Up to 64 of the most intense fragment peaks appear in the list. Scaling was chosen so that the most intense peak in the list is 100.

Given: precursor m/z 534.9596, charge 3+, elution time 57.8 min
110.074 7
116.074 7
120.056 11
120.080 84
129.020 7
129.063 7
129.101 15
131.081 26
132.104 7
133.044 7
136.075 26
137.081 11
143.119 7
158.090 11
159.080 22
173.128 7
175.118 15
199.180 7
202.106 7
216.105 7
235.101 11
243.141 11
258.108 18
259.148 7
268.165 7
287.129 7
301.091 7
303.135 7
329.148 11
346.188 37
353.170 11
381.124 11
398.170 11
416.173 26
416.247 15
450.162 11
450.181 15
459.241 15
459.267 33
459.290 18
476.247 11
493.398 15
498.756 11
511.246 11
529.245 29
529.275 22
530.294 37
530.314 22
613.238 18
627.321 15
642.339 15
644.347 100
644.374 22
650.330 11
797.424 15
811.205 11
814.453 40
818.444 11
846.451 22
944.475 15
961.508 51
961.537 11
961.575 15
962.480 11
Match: SAGAEIIFGLNALNGR [firm]
Modified residues: none; Molecular formula: C70H115N21O22; Calculated monoisotopic mass: 1601.8526 Da; Share of listed intensity explained: 53%; Observed mass: 1601.857 Da; Residues the ladder does not order: S1-E5, N14-G15
Assigned peaks:
110.074 7 none
116.074 7 none
120.056 11 none
120.080 84 F immonium
129.020 7 none
129.063 7 none
129.101 15 none
131.081 26 a2
132.104 7 none
133.044 7 none
136.075 26 none
137.081 11 none
143.119 7 none
158.090 11 y1-NH3
159.080 22 none
173.128 7 none
175.118 15 y1
199.180 7 none
202.106 7 none
216.105 7 none
235.101 11 none
243.141 11 none
258.108 18 int. GAE
259.148 7 none
268.165 7 none
287.129 7 none
301.091 7 none
303.135 7 none
329.148 11 int. AGAE
346.188 37 y3
353.170 11 none
381.124 11 none
398.170 11 b5-H2O
416.173 26 b5
416.247 15 none
450.162 11 none
450.181 15 none
459.241 15 none
459.267 33 y4
459.290 18 none
476.247 11 none
493.398 15 none
498.756 11 none
511.246 11 b6-H2O
529.245 29 none
529.275 22 prec-NH3 3+
530.294 37 none
530.314 22 y5
613.238 18 none
627.321 15 y6-NH3
642.339 15 b7
644.347 100 y6
644.374 22 none
650.330 11 none
797.424 15 y8-NH3
811.205 11 none
814.453 40 y8
818.444 11 a9
846.451 22 b9
944.475 15 none
961.508 51 y9
961.537 11 none
961.575 15 none
962.480 11 none

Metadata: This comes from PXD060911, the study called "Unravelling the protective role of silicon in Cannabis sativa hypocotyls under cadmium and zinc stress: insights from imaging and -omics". Sample organism: Cannabis sativa. Conditions of this sample: material: hypocotyl; treatment: cadmium + silicon. The digest was prepared with trypsin. Which instrument and fragmentation? TripleTOF 6600 and CID.